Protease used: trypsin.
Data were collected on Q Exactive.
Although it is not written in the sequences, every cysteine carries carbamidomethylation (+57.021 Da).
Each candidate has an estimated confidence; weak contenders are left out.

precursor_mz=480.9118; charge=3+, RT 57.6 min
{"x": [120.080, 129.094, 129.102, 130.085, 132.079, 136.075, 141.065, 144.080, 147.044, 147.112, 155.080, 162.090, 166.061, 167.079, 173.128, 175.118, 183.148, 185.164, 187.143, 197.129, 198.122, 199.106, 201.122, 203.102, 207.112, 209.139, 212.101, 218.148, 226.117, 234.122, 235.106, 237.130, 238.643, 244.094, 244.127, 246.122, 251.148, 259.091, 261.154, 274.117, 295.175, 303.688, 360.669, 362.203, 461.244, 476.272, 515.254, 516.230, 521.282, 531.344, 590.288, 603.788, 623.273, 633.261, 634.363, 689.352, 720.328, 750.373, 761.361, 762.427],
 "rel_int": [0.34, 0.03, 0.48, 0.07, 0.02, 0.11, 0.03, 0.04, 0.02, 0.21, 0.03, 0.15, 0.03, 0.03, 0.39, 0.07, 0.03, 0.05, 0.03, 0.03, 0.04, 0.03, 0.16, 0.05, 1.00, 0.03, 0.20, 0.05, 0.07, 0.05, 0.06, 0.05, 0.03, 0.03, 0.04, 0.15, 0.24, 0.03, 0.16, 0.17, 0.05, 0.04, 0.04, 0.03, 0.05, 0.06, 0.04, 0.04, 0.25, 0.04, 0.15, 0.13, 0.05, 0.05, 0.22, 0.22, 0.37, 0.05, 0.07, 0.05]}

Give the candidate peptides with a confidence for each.
* LHVGNISPTCTNK, very high

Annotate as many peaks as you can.
  129.102 y1-18
  130.085 y1-17
  147.112 y1
  244.127 y2-17
  251.148 b2
  261.154 y2
  360.669 y6^2+
  362.203 y3
  521.282 b5
  623.273 y5
  634.363 b6
  720.328 y6

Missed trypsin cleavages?
Count: 0.

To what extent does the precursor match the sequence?
Error in ppm: -3.8 (calculated m/z 480.9136).

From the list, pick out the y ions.
y1, y2, y3, y5 and y6.

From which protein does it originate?
RNA-binding protein 4 (RBM4, Q9BWF3, Homo sapiens), residues 80 to 92.